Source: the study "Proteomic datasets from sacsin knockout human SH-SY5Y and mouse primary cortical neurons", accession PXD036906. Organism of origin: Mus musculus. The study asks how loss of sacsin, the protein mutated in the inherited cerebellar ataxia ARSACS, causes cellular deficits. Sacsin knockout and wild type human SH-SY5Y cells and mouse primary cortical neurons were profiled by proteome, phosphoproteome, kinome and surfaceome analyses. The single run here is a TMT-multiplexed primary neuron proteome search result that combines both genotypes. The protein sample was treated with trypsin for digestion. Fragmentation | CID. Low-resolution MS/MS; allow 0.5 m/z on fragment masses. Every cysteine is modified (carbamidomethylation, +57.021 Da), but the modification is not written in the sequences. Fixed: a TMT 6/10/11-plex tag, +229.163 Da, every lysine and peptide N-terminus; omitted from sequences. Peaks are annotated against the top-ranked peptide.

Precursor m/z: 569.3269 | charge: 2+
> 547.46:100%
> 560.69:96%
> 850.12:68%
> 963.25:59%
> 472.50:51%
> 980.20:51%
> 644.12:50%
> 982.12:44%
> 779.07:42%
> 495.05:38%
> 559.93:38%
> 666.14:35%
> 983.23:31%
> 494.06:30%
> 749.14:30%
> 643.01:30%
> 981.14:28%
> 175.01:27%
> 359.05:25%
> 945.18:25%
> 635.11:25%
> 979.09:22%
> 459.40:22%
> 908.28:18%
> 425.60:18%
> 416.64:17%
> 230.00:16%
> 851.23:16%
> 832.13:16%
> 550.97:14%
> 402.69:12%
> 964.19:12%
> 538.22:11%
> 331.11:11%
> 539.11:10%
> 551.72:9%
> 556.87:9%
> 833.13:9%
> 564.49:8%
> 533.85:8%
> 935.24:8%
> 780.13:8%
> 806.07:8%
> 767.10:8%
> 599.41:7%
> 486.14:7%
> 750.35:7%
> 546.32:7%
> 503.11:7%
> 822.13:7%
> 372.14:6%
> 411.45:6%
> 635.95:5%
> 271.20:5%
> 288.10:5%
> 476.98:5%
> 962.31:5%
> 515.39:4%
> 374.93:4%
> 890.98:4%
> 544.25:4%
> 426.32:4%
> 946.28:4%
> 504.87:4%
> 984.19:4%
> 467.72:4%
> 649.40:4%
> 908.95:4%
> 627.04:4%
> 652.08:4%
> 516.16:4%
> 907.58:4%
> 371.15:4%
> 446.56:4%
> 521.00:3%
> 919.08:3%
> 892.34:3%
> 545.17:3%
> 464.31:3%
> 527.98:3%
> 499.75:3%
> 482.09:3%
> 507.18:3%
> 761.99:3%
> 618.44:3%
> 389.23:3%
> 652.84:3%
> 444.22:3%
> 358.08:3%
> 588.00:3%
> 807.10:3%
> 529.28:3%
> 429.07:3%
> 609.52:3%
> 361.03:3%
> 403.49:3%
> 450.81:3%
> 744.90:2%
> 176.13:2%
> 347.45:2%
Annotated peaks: 175.01 [y1] | 288.10 [y2] | 331.11 [a1] | 359.05 [b1] | 444.22 [a2] | 503.11 [y4] | 559.93 [p-H2O^2] | 635.11 [b3] | 635.95 [b3+i] | 666.14 [y5] | 749.14 [b4] | 779.07 [y6] | 780.13 [y6+i] | 832.13 [b5-H2O] | 833.13 [b5-H2O+i] | 850.12 [b5] | 851.23 [b5+i] | 945.18 [b6-H2O] | 963.25 [b6] | 964.19 [b6+i]
Possible sequences:
1) EIYNTIR	possible, 50%
2) ELYNTIR	possible, 50%